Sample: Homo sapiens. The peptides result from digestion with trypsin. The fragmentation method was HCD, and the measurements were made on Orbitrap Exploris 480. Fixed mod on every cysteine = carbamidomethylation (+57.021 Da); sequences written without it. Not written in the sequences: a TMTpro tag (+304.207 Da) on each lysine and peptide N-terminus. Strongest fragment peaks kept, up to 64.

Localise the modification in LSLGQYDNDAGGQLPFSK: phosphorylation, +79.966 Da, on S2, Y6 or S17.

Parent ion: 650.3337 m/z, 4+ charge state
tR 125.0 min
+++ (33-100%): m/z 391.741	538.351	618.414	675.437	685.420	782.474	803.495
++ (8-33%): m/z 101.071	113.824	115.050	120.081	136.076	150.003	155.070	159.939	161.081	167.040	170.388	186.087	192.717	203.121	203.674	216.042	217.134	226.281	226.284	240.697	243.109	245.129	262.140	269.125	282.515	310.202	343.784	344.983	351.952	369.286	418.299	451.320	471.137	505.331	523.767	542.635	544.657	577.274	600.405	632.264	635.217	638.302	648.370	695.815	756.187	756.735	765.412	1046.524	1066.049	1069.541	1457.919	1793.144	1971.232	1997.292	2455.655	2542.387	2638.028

The evidence from b3 at 618.414, b4 at 675.437 and b5 at 803.495 fits Y6 and not S2. Localization to Y6 is in line with y2 at 538.351, y3 at 685.420 and y4 at 782.474; localization to S17 is not. The position is Y6, as in LSLGQY[Phospho]DNDAGGQLPFSK.

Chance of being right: 0.99
Annotated peaks: 101.071 (imm. Q); 115.050 (int. GG); 120.081 (imm. F); 136.076 (imm. Y); 186.087 (int. GQ); 216.042 (imm. Y(ph)); 217.134 (int. PF-28); 243.109 (int. GGQ); 245.129 (int. PF); 391.741 (y4(2+)); 418.299 (b1); 451.320 (y1); 505.331 (b2); 538.351 (y2); 600.405 (b3-18); 618.414 (b3); 675.437 (b4); 685.420 (y3); 782.474 (y4); 803.495 (b5); 1046.524 (b6)